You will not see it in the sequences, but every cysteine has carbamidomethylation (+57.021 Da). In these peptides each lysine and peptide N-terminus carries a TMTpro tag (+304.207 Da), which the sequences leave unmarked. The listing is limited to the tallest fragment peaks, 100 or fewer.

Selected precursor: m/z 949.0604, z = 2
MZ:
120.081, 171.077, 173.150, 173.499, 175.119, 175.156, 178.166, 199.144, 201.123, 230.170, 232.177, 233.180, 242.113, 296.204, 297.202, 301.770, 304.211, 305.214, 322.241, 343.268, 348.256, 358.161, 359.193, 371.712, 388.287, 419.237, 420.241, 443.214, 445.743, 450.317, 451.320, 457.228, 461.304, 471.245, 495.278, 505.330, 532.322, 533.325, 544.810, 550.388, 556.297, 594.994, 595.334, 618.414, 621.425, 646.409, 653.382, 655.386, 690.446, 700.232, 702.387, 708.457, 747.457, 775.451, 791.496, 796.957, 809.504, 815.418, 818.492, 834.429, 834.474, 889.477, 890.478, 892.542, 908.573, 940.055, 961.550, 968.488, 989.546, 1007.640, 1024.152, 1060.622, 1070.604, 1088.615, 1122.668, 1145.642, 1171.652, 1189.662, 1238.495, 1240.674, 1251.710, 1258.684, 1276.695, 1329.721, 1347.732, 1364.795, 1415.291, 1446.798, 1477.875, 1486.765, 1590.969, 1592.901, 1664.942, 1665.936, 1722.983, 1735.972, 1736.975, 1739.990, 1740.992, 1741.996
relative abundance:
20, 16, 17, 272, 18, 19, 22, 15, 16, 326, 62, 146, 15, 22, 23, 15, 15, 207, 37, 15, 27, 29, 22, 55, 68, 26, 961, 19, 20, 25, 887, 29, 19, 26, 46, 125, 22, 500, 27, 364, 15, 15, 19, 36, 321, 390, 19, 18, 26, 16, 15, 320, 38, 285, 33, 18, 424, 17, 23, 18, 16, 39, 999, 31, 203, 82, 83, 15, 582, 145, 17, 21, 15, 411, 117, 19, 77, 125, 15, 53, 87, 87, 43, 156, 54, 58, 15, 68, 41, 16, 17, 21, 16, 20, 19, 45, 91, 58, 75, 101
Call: DILEDVVTSAVK (prob. 99%)
Mods: only the fixed ones; Elemental formula: C72[13C]14H147N15[15N]4O27; Mass error: -0.1 ppm; Intensity explained: 79%; Cleavages seen: 11 of 11; From protein: Brefeldin A-inhibited guanine nucleotide-exchange protein 2 (Arfgef2, Q7TSU1); Species: Rattus norvegicus; Order not shown by the fragments: none
Peak labels: int VV (199.144); int VT (201.123); whole tag (305.214); int LED (358.161); int VTSA (359.193); b1 (420.241); int EDVV (443.214); y1 (451.320); int LEDV (457.228); int ILED (471.245); a2 (505.330); b2 (533.325); y2 (550.388); a3 (618.414); y3 (621.425); b3 (646.409); y4-H2O (690.446); y4 (708.457); a4 (747.457); b4 (775.451); y5-H2O (791.496); y5 (809.504); b5 (890.478); y6 (908.573); precursor-H2O 2+ (940.055); a6 (961.550); b6 (989.546); y7 (1007.640); a7 (1060.622); b7-H2O (1070.604); b7 (1088.615); y8 (1122.668); b8-H2O (1171.652); b8 (1189.662); y9 (1251.710); b9-H2O (1258.684); b9 (1276.695); b10-H2O (1329.721); b10 (1347.732); y10 (1364.795); b11 (1446.798); y11 (1477.875)

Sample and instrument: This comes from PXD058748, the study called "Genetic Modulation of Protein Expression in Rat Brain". The sample material stems from Rattus norvegicus. Experimental condition: material: whole brain. The digesting enzyme was trypsin. How were the spectra acquired? On Orbitrap Fusion, using HCD.